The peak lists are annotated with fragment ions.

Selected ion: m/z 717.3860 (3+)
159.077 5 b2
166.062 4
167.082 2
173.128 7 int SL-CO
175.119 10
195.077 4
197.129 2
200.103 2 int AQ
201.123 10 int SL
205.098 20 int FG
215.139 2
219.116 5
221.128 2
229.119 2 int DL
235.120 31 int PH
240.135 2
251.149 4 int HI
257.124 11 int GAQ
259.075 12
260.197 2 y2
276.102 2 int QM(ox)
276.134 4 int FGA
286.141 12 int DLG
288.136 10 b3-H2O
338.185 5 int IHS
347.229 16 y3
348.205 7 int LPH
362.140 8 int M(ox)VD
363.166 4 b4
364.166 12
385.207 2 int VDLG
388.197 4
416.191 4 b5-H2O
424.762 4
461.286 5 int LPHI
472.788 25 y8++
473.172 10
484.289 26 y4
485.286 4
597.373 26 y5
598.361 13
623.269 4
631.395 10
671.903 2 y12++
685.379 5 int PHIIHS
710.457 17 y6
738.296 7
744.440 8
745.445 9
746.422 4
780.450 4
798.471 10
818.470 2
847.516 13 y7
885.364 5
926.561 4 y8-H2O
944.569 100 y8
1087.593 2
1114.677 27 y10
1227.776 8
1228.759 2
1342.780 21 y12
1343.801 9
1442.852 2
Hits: {"GTFGAQM(ox)VDLGLPHIIHSLK": "firm, 99%"}
Calculated mass: 2149.1354 Da
Mass error: +0.4 ppm
Explained intensity: 71%
Bond coverage: 11 of 19
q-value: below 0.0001
Order not fixed by the main ion series: G1-T2, F3-G4, A5-V8, D9-L10, G11-L12, L19-K20

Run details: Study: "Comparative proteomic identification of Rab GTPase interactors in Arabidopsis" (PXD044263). Species: Arabidopsis thaliana. Experimental condition: strain: Col-0; material: roots; treatment: naphthyl acetic acid; dose: 5 µM; time: 3 days after treatment (17 days growth); medium: 0.3x Murashige and Skoog, 1% sucrose, liquid; extract: anti-GFP co-immunoprecipitation of crosslinked microsomes. Proteins were subjected to digestion with trypsin. Mass spectrometer: Q Exactive.